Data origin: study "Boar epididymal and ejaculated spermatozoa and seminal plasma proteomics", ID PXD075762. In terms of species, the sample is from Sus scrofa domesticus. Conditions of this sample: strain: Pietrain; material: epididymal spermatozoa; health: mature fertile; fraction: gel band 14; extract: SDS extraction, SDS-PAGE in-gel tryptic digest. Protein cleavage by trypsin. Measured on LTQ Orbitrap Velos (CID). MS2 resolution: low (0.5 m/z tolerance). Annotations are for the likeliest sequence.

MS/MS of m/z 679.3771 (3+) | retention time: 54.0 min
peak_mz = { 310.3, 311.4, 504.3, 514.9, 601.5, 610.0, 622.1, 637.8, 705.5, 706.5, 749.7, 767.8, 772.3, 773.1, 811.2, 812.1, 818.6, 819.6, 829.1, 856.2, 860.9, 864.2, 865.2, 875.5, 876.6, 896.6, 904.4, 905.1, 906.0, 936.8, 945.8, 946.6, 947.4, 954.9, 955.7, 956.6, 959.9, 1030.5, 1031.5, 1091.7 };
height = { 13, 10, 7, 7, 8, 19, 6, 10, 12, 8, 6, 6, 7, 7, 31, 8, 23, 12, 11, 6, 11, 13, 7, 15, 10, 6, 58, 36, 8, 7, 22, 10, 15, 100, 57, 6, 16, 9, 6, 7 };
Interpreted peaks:
ion	m/z
y2 +YK	310.3
y6	705.5
y7 +L	818.6
y9 +PD	1030.5
y11 2+ +SR	637.8
y13 2+ +FL	767.8
y14 2+ +S	811.2
y15 2+ +V	860.9
y16 2+ +S	904.4
y17 2+ +T	954.9
b11 2+	610.0
b14 2+ +LPN	772.3
b16 2+ +LA	864.2
b17-H2O 2+	936.8
b17 2+ or y17-H2O 2+	945.8
y7 M+1	819.6
y9 M+1	1031.5
Proposed peptide: KTSVSFLSRPDLPNLAYK [99%]
Mods: none; Monoisotopic mass: 2035.1102 Da; Error: -0.4 ppm; Matched intensity: 56%; Cleavages seen: 11 of 17; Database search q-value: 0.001; Observed mass: 2035.109 Da